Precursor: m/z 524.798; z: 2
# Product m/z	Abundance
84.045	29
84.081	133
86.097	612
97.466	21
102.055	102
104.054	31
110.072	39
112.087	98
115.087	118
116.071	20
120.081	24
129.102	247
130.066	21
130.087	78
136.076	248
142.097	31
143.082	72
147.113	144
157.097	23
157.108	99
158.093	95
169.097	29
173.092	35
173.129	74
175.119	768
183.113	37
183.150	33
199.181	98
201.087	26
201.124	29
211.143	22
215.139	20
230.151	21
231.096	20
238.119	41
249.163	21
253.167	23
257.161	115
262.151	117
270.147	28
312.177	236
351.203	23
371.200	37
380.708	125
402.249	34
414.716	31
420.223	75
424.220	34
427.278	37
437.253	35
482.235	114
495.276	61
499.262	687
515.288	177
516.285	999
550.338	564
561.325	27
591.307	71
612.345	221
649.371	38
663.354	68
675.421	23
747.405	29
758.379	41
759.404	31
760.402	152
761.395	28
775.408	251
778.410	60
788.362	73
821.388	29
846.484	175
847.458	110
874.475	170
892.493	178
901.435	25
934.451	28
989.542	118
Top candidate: RLNDIYVR
Conf.: 98%
Mods: none; Chemical formula: C46H77N15O13; Theoretical neutral mass: 1047.5825 Da; Intensity explained: 62%; Backbone bonds with an ion: 5 of 7; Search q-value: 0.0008; Order not shown by the fragments: L2-D4
Ion assignments: [(175.119, "y1"), (437.253, "y3"), (550.338, "y4"), (892.493, "y7"), (499.262, "b4"), (612.345, "b5"), (775.408, "b6"), (874.475, "b7"), (157.108, "y1-H2O"), (158.093, "y1-NH3"), (257.161, "y2-NH3"), (420.223, "y3-NH3"), (761.395, "y6-H2O"), (253.167, "b2-NH3"), (482.235, "b4-NH3"), (758.379, "b6-NH3"), (846.484, "a7"), (516.285, "precursor-NH3 2+"), (86.097, "immonium L/I"), (112.087, "immonium R-NH3"), (136.076, "immonium Y")]

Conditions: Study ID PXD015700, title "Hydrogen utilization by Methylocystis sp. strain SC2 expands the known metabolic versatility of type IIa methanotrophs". Organism of origin: Methylocystis hydrogenophila. The sample: strain: SC2; material: cells. The digestion used trypsin. Measurements were performed with Q Exactive as the instrument.